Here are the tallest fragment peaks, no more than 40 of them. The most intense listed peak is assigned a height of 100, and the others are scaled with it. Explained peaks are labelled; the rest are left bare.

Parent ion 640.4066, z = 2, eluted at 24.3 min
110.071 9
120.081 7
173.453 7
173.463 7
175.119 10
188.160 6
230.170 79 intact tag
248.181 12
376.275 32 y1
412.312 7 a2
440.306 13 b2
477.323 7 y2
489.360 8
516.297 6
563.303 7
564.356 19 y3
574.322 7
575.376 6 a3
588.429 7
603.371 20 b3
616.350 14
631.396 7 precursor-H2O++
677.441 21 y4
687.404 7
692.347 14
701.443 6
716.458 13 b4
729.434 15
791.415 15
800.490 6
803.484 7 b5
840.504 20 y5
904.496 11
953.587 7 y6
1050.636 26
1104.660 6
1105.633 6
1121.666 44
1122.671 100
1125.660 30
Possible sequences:
- (+229.16)-PLYLSTK(+229.16): 0.99
Modified residues: a TMT 6/10/11-plex tag on the N-terminus and a TMT 6/10/11-plex tag on K7 | Calculated monoisotopic mass: 1278.7953 Da | Bonds covered: 6 of 6 | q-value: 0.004 | From protein: Isocitrate dehydrogenase [NADP] cytoplasmic (IDH1, O75874) | Organism: Homo sapiens | Neutral mass: 1278.799 Da | Residues the ladder does not order: none

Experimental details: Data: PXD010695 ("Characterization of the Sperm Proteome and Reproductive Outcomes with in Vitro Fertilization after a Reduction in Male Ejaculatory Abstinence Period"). Sample: Homo sapiens. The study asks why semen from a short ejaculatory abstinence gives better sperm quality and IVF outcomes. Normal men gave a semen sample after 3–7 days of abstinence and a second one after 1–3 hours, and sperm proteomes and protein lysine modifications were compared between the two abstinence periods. Recorded for this sample: material: sperm from semen; clinical group: normal. Digestion enzyme: trypsin. The peptide ions were fragmented by HCD; the mass spectrometer was Orbitrap Fusion.